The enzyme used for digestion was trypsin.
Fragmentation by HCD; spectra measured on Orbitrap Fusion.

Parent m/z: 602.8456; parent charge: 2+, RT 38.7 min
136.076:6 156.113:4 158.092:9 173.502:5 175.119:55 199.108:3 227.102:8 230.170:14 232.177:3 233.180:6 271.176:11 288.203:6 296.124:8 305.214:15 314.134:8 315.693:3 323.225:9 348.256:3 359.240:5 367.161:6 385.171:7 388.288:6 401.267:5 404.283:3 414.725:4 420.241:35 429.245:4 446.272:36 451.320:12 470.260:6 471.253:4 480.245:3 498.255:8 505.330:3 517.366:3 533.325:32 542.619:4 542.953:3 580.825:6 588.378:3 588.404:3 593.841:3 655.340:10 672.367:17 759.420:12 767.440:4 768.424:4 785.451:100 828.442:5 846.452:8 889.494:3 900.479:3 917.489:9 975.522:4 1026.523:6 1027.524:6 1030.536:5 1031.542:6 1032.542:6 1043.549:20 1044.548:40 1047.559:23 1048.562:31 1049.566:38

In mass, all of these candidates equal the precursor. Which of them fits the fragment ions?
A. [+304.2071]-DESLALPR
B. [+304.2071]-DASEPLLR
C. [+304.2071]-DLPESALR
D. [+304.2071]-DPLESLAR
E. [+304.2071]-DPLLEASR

Candidate C: [+304.2071]-DLPESALR. Tally of matched b and y ions: 3 for A, 5 for B, 11 for C, 7 for D and 3 for E.

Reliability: 0.99
Assigned peaks: 175.12 is y1; 288.20 is y2; 359.24 is y3; 446.27 is y4; 672.37 is y6; 785.45 is y7; 420.24 is b1; 533.33 is b2; 759.42 is b4; 846.45 is b5; 917.49 is b6; 158.09 is y1-NH3; 271.18 is y2-NH3; 429.25 is y4-NH3; 655.34 is y6-NH3; 767.44 is y7-H2O; 768.42 is y7-NH3; 828.44 is b5-H2O; 505.33 is a2; 889.49 is a6; 593.84 is precursor-H2O(2+); 199.11 is int PE-CO; 227.10 is int PE; 296.12 is int PES-H2O; 314.13 is int PES; 385.17 is int PESA; 498.26 is int PESAL; 305.21 is tag ion